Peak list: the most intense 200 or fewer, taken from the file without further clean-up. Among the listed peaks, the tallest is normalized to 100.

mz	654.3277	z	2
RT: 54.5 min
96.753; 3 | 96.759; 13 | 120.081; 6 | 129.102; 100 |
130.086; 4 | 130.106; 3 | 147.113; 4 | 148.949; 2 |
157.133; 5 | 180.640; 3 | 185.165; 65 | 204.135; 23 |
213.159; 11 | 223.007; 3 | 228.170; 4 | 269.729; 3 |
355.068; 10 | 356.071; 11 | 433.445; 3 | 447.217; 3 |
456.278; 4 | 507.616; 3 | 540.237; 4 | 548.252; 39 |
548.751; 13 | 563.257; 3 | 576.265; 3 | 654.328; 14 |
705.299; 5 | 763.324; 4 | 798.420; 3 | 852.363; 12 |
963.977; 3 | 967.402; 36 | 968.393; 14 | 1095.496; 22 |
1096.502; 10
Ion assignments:
120.081 → immonium F
129.102 → y1-H2O
130.086 → y1-NH3
130.106 → y1-H2O isotope
147.113 → y1
185.165 → a2
204.135 → y2
213.159 → b2
228.170 → int VK
447.217 → y4
456.278 → b4
548.252 → y9++
548.751 → y9++ isotope
576.265 → y5
654.328 → prec++
705.299 → y6
852.363 → y7
967.402 → y8
1095.496 → y9
1096.502 → y9 isotope
Matches: {"IVKDFEENEGK": "99%"}
Molecular formula: C57H90N14O21
Theoretical neutral mass: 1306.6405 Da
Precursor error: +0.3 ppm
Intensity explained: 81%
Bonds covered: 8 of 10
Observed mass: 1306.641 Da

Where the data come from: Origin (species): Trichoplax sp. H2. Conditions of this sample: material: whole animals. The proteins were cleaved with trypsin. Spectra were recorded on Q Exactive using HCD fragmentation.